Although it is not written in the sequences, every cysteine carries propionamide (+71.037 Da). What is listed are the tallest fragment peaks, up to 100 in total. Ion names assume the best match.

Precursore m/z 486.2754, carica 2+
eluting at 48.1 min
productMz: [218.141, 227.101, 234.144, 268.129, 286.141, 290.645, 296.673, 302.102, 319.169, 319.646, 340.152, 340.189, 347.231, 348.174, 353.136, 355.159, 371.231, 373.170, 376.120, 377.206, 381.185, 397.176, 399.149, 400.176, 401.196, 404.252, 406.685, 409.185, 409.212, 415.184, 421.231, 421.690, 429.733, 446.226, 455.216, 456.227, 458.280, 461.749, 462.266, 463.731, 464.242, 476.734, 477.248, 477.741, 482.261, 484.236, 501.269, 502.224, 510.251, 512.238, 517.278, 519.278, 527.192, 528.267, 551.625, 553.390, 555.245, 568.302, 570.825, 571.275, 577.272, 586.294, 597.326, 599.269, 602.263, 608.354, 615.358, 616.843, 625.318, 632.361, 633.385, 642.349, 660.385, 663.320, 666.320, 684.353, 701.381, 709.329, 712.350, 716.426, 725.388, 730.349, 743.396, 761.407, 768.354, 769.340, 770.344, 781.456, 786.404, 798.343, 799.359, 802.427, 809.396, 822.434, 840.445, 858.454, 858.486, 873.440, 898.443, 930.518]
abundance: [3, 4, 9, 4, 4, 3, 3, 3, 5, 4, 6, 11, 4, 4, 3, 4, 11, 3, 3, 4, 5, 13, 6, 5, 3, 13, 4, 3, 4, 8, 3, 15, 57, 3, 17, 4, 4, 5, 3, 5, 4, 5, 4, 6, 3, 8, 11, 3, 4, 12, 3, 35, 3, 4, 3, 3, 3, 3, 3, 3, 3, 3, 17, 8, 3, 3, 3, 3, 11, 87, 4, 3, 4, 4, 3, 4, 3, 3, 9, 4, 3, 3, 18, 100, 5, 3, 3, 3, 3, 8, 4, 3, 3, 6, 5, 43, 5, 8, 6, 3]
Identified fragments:
ion	m/z
y(2) +SK	234.144
y(3) +L	347.231
y(4) +G	404.252
y(5) +D	519.278
y(6) +I	632.361
y(7) +E	761.407
y(8) +P	858.454
y(8)(2+)	429.733
b(3) +LPE	340.189
b(5) +ID	568.302
b(6) +G	625.318
y(5)-H2O	501.269
y(7)-H2O	743.396
y(8)-H2O	840.445
a(6)	597.326
int. PE	227.101
int. IDG	286.141
int. DGLS	373.170
int. EIDG	415.184
int. PEID	455.216
int. PEIDG	512.238
Suggested sequence: LPEIDGLSK
Estimated probability: 99%
Formula: C43H74N10O15
Precursor mass error: +2.8 ppm
Explained intensity: 58%
Backbone bonds with an ion: 7 of 8
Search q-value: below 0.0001
Measured neutral mass: 970.536 Da
Residues the ladder does not order: S8-K9

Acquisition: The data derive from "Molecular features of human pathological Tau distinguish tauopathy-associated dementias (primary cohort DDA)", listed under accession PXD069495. Source species: Homo sapiens. Sample conditions: material: cerebral cortex; clinical group: Alzheimer disease; extract: sarkosyl-insoluble fraction. Digestion of the proteins employed trypsin. Tandem mass spectra were obtained on timsTOF Pro.